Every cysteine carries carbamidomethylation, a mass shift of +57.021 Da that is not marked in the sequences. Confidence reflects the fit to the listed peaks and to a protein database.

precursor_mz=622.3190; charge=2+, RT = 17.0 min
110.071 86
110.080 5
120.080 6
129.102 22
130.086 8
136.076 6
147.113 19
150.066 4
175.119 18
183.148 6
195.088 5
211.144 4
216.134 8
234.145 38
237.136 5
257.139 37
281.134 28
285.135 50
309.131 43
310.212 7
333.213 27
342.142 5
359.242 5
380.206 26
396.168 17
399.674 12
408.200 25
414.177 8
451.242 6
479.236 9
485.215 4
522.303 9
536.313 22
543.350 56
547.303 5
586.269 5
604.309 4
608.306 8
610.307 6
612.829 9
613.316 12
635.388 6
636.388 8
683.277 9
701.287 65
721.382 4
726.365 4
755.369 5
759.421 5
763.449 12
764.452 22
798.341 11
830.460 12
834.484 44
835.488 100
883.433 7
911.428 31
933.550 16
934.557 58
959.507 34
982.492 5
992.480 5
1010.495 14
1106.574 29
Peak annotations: y1 (147.113) | y2 (234.145) | y3 (333.213) | y5 (543.350) | y7 (759.421) | y8 (830.460) | y9 (959.507) | y10 (1106.574) | b2 (285.135) | b3 (414.177) | b4 (485.215) | b5 (586.269) | b6 (701.287) | b7 (798.341) | b7 2+ (399.674) | b8 (911.428) | b9 (1010.495) | y1-H2O (129.102) | y1-NH3 (130.086) | y2-H2O (216.134) | b3-H2O (396.168) | b6-H2O (683.277) | b6-H2O 2+ (342.142) | b9-H2O (992.480) | a2 (257.139) | a8 (883.433) | prec-H2O 2+ (613.316) | int PI-CO (183.148) | int PI (211.144) | int PIV (310.212) | H immonium (110.071) | F immonium (120.080)
Suggested sequence: HFEATDPIVSK
Posterior probability: 99%
Modified residues: none
Elemental formula: C56H86N14O18
Theoretical neutral mass: 1242.6245 Da
Intensity explained: 55%
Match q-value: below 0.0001
Neutral mass: 1242.623 Da
Order not fixed by the main ion series: none
Apparently also in the isolation window: GGGHVAQIYAIR [z=2] - y1 (175.119) | b4 (309.131) | y3 (359.242) | b5 (408.200) | b6 (479.236) | y4 (522.303) | y5 (635.388) | y6 (763.449) | y7 (834.484) | y8 (933.550)

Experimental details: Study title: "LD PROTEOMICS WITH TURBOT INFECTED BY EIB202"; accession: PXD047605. The biological source of the sample is Scophthalmus maximus. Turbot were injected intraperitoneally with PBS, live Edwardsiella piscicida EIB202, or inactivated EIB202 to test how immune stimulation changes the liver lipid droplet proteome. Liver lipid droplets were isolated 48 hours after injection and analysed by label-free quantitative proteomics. Experimental condition: material: liver lipid droplets; time: 48 hours post-injection; treatment: PBS injection (control). Proteins were digested with trypsin. Fragment spectra were generated by HCD and measured on Q Exactive HF.